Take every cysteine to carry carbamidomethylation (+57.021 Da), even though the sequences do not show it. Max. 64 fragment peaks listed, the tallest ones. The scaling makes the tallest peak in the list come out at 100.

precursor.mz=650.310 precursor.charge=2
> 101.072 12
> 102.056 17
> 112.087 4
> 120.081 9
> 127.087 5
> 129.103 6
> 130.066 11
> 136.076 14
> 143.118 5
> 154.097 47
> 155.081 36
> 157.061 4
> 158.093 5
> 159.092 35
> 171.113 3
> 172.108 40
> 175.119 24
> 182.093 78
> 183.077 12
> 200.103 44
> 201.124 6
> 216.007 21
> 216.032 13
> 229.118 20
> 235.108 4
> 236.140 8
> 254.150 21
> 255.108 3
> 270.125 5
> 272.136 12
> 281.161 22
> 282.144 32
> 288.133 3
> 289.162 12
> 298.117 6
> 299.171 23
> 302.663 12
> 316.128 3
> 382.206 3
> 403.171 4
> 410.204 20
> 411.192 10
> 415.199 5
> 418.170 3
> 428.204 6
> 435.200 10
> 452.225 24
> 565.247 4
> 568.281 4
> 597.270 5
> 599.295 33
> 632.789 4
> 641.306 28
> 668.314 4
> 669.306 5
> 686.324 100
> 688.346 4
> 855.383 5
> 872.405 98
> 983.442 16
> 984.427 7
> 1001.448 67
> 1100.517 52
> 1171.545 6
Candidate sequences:
* QAVEWSFYNR 99%
Modifications: none
Chemical formula: C60H82N16O17
Theoretical neutral mass: 1298.6044 Da
Cleavages seen: 9 of 9
Source protein: Annexin (EmuJ_000243600, A0A087W1V1)
Residues: 74-83
Species: Echinococcus multilocularis
Peak annotations:
- 101.072: a1
- 102.056: immonium E
- 112.087: immonium R-NH3
- 120.081: immonium F
- 136.076: immonium Y
- 143.118: internal AV-CO
- 158.093: y1-NH3
- 159.092: immonium W
- 171.113: internal AV
- 172.108: a2
- 175.119: y1
- 182.093: b2-H2O
- 183.077: b2-NH3
- 200.103: b2
- 201.124: internal VE-CO
- 229.118: internal VE
- 235.108: internal SF
- 272.136: y2-NH3
- 281.161: b3-H2O
- 282.144: b3-NH3
- 288.133: internal EW-CO
- 289.162: y2
- 298.117: internal EW-H2O
- 299.171: b3
- 316.128: internal EW
- 410.204: b4-H2O
- 411.192: b4-NH3
- 415.199: internal VEW
- 435.200: y3-NH3
- 452.225: y3
- 597.270: b5-NH3
- 599.295: y4
- 641.306: p-H2O++
- 668.314: y5-H2O
- 669.306: y5-NH3
- 686.324: y5
- 855.383: y6-NH3
- 872.405: y6
- 983.442: y7-H2O
- 984.427: y7-NH3
- 1001.448: y7
- 1100.517: y8
- 1171.545: y9

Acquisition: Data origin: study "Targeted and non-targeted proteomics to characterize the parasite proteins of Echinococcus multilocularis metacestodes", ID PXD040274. The biological source of the sample is Echinococcus multilocularis. Vesicle tissue lysed in 8 M urea, reduced, alkylated, short SDS-PAGE, lane cut into five slices, in-gel trypsin digestion; nanoLC C18 40-min gradient on Q Exactive, data-dependent top-10 label-free acquisition. Experimental condition: material: metacestode vesicle tissue; method: nanoLC C18, Q Exactive, data-dependent label-free. The protease used was trypsin. Tandem mass spectra were obtained by HCD.